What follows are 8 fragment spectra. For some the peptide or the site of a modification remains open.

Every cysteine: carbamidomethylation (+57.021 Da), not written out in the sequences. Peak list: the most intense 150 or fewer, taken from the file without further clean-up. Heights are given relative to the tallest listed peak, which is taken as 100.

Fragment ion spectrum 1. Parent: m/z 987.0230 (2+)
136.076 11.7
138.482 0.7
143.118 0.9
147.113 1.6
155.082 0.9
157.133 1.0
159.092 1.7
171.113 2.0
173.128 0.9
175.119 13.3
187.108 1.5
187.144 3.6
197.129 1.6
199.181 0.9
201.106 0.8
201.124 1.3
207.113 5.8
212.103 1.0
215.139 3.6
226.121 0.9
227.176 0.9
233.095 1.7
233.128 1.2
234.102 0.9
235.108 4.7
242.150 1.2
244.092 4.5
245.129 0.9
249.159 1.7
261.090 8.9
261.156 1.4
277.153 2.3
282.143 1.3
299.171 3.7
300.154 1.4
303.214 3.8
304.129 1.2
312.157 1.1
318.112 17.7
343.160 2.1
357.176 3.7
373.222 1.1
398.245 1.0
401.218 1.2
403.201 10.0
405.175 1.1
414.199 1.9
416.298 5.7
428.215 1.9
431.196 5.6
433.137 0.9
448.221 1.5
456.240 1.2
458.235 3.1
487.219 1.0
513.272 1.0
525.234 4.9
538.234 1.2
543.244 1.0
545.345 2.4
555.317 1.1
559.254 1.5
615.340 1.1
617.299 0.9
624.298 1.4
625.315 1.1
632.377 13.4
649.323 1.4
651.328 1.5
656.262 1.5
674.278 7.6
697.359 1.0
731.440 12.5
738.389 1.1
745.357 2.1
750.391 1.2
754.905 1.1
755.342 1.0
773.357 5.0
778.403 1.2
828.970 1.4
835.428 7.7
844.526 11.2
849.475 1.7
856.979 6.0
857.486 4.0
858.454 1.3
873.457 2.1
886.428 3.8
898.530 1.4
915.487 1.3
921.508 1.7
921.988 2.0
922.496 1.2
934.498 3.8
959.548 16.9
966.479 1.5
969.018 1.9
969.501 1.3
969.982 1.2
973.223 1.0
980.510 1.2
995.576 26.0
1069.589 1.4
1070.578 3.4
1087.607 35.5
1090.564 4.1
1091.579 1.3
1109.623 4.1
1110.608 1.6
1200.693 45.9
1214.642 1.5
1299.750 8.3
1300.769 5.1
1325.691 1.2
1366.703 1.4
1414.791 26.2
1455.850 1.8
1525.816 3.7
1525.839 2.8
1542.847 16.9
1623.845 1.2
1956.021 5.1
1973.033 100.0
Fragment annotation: no assignments
Possible identities: unidentified
Neutral mass: 1972.031 Da

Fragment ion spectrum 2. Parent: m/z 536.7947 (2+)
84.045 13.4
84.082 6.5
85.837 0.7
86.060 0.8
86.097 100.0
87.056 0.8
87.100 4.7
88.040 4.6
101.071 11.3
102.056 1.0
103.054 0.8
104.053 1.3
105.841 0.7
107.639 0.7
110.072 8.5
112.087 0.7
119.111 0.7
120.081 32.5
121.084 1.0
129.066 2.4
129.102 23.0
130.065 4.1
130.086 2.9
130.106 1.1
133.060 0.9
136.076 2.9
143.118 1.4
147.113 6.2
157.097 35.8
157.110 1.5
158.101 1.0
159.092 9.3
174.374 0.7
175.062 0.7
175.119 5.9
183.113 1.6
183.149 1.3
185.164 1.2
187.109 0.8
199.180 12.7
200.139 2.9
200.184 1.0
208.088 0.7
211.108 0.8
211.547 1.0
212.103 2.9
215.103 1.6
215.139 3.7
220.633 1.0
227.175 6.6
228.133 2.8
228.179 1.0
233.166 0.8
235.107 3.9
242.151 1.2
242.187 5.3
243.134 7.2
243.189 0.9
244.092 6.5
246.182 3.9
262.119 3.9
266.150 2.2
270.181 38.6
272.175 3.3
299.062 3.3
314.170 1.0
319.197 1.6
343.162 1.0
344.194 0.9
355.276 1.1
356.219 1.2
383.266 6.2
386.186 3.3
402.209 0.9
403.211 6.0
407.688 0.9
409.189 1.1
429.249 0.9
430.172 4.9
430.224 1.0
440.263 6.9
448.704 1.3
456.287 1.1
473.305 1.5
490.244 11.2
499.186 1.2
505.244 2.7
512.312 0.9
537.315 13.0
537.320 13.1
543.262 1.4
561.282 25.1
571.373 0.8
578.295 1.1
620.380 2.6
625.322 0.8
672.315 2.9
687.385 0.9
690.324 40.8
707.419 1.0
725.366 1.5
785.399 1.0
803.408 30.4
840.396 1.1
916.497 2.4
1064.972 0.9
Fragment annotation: no assignments
Possible identities: no peptide assigned
Neutral mass: 1071.575 Da

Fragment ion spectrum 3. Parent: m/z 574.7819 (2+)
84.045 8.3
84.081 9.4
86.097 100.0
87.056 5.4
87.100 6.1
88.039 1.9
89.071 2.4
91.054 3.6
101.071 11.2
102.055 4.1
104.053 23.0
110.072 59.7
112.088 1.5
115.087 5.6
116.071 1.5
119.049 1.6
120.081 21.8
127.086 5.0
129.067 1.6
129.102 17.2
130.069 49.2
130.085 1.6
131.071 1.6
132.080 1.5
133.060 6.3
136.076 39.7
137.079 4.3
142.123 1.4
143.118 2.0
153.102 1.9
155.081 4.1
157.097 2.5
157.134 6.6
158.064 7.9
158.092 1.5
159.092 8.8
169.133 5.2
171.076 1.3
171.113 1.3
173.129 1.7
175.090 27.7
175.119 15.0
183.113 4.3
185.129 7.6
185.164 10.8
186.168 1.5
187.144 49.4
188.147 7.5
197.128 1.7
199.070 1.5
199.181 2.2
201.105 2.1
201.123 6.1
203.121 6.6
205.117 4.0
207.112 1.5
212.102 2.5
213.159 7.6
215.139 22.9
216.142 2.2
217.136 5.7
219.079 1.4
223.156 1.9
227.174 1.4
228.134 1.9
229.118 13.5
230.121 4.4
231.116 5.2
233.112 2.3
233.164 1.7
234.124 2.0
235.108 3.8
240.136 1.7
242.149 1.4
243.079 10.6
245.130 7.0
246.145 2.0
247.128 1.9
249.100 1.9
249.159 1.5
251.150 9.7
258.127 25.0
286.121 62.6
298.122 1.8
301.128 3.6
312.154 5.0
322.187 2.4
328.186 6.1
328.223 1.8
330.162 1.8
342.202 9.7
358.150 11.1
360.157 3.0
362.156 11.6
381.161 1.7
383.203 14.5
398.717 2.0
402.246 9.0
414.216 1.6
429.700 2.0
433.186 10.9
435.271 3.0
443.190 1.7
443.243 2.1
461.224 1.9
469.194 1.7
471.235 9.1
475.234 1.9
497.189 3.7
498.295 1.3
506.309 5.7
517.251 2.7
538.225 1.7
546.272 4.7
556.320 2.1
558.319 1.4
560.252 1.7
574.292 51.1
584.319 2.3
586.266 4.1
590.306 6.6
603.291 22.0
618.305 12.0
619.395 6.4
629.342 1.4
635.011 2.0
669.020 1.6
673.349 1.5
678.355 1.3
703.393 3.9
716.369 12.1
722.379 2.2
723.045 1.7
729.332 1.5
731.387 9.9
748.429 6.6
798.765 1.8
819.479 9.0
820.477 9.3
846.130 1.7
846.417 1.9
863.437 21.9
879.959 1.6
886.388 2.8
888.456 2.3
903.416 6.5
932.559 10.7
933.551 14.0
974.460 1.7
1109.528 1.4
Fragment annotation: no assignments
Possible identities: no confident match
Neutral mass: 1147.549 Da

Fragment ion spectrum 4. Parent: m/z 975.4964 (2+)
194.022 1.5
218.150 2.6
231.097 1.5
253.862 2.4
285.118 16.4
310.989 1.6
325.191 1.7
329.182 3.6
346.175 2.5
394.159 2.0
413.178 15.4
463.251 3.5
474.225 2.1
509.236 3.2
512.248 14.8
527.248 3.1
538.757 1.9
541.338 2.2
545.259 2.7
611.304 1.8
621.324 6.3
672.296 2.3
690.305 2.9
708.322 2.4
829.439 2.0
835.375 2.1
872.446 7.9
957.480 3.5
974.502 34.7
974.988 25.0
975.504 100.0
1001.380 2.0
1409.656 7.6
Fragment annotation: y8+ = 872.446, y13+ = 1409.656, b3+ = 329.182, b5+ = 541.338
Possible identities: {"AKELVSADYTPSNQEAVK": 0.60}
Neutral mass: 1948.978 Da

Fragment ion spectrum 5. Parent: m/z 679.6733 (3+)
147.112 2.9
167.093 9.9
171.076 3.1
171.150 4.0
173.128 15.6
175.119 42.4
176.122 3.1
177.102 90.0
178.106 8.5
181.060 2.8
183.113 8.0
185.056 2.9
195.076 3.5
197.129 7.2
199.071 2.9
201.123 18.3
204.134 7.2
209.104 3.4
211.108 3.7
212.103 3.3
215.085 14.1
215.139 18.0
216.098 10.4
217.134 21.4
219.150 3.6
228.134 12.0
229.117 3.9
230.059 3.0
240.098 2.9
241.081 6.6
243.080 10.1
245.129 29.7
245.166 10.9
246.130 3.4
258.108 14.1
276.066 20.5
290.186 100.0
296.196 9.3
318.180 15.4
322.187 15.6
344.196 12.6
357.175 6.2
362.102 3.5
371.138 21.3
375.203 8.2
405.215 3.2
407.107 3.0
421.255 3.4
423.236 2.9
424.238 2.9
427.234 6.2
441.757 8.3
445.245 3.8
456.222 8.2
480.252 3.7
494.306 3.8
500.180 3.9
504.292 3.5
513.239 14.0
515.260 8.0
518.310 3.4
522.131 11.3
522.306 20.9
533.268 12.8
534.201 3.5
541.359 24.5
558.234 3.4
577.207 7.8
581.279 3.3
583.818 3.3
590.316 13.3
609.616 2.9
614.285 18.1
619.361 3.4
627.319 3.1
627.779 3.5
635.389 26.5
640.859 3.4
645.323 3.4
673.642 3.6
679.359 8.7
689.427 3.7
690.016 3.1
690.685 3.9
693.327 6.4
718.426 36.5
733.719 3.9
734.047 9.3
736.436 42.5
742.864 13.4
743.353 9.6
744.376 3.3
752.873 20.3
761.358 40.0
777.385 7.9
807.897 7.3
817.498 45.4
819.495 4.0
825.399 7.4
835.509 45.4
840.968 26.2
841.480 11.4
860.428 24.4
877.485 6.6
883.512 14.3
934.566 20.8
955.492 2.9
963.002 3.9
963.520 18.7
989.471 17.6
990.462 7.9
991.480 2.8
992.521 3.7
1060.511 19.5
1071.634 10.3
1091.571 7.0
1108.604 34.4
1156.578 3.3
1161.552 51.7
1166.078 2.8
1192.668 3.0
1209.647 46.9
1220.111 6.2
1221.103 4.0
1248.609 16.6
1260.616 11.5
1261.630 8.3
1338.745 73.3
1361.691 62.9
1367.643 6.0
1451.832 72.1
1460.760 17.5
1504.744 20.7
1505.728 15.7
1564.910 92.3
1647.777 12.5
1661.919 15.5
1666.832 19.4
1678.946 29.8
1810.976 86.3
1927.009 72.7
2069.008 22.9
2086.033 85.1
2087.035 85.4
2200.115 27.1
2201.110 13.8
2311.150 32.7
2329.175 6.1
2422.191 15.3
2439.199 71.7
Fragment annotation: no assignments
Possible identities: not identified
Neutral mass: 2035.998 Da

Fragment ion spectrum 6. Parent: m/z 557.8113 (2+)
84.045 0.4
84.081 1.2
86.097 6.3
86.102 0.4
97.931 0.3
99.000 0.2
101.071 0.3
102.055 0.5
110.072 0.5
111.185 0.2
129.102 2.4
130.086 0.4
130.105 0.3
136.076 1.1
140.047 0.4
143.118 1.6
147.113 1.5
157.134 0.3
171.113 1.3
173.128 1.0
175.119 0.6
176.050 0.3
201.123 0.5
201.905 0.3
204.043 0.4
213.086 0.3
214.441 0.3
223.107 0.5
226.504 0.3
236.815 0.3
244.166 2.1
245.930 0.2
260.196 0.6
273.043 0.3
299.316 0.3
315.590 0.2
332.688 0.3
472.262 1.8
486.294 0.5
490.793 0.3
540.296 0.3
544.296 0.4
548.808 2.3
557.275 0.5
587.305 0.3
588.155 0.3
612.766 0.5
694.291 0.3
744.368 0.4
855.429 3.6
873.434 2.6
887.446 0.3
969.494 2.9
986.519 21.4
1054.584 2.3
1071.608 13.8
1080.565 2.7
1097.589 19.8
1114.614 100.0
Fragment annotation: no assignments
Possible identities: no peptide assigned
Neutral mass: 1113.608 Da

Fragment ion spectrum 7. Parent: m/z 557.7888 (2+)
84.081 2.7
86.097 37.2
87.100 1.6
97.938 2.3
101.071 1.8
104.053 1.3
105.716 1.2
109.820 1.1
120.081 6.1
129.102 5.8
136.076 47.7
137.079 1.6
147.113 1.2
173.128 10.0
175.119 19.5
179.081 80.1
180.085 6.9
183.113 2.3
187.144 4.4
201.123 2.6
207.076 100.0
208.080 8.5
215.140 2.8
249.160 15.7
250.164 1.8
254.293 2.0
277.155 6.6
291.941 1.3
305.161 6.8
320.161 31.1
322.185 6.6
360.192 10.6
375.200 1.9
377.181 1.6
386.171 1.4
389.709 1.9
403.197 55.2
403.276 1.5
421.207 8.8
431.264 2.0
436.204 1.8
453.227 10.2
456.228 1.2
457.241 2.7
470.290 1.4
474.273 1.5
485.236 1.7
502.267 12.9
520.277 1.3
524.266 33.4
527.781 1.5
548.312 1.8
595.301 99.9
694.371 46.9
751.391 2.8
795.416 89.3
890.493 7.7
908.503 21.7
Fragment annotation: no assignments
Possible identities: none found
Neutral mass: 1113.563 Da

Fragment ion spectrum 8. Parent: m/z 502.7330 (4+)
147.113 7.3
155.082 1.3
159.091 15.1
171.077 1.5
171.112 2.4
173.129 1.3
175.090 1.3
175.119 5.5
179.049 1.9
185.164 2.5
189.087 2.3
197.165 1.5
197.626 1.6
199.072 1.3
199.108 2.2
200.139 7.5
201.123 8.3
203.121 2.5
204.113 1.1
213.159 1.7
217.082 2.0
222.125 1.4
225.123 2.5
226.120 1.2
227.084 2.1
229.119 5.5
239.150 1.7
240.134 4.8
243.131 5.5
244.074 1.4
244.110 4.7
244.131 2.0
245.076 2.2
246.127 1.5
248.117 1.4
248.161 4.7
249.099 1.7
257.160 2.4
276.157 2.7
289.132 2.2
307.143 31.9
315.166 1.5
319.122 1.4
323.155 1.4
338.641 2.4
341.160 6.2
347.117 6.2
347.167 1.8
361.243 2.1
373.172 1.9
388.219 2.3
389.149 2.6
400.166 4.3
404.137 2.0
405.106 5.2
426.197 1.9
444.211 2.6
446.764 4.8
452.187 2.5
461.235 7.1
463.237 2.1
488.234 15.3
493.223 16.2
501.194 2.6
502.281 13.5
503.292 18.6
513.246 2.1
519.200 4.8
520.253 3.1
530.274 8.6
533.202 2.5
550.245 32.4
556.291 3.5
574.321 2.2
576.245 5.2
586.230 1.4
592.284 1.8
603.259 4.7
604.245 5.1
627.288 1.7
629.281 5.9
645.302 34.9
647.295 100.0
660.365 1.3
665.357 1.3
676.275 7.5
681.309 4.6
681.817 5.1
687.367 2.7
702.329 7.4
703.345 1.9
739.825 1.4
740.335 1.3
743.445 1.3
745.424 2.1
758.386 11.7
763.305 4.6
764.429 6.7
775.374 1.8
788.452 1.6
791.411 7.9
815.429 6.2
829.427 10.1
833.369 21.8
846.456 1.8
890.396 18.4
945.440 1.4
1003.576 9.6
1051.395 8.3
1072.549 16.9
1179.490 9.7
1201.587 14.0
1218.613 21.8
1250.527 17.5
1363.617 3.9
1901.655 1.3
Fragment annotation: no assignments
Possible identities: unknown
Neutral mass: 2006.903 Da

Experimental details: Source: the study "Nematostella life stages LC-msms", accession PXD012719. The sample analysed here came from Nematostella vectensis. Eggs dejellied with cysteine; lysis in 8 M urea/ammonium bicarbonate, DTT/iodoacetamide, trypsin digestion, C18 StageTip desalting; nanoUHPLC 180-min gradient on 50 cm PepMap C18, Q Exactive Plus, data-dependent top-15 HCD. Digestion protease: trypsin. Charge deconvolution was applied to those fragments whose charge was readable.